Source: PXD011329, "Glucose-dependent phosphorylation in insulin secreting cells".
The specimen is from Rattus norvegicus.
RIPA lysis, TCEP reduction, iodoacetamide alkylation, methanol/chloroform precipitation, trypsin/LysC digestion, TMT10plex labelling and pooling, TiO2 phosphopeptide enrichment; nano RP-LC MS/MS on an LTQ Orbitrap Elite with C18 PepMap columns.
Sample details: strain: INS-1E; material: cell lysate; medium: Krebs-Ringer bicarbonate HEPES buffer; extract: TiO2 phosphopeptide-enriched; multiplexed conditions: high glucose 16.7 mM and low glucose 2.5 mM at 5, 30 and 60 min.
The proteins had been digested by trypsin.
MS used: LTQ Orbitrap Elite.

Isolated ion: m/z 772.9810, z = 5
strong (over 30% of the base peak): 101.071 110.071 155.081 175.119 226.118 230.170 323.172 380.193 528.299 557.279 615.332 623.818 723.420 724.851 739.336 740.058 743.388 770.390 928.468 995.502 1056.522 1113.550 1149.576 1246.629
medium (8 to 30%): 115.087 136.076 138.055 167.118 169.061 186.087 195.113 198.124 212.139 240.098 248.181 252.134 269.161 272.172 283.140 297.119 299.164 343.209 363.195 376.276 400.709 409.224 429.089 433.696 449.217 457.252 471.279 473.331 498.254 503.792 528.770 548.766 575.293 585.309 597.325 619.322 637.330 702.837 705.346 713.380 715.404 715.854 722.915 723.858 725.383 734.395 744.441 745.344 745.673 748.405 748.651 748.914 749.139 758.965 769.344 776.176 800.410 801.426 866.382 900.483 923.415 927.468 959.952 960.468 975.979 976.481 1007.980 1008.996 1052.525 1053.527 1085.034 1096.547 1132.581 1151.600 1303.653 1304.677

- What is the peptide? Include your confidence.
  (+229.16)-GPSGSQGQQGPPQGSLGPPPQGGM(+15.99)QGPPGPQGQQNPAR
How sure: high, 99%

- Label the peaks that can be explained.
  175.12  y1
343.21  y3
457.25  y4
585.31  y5
770.39  y7
995.50  y9
498.25  y9 2+
1052.53  y10
1149.58  y11
575.29  y11 2+
1246.63  y12
623.82  y12 2+
1303.65  y13
1007.98  y20 2+
471.28  b3
528.30  b4
615.33  b5
743.39  b6
800.41  b7
928.47  b8
1056.52  b9
1113.55  b10
975.98  y20-CH4SO 2+
597.33  b5-H2O
725.38  b6-H2O
252.13  internal GPP
283.14  internal QGP
323.17  internal PPQ
380.19  internal QGPP
101.07  imm. Q
230.17  cleaved tag
976.48  y20-CH4SO 2+ iso1
1053.53  y10 iso1

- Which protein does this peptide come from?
  WD repeat domain 33 (Wdr33, A0ABK0M1Z4), residues 848 to 885.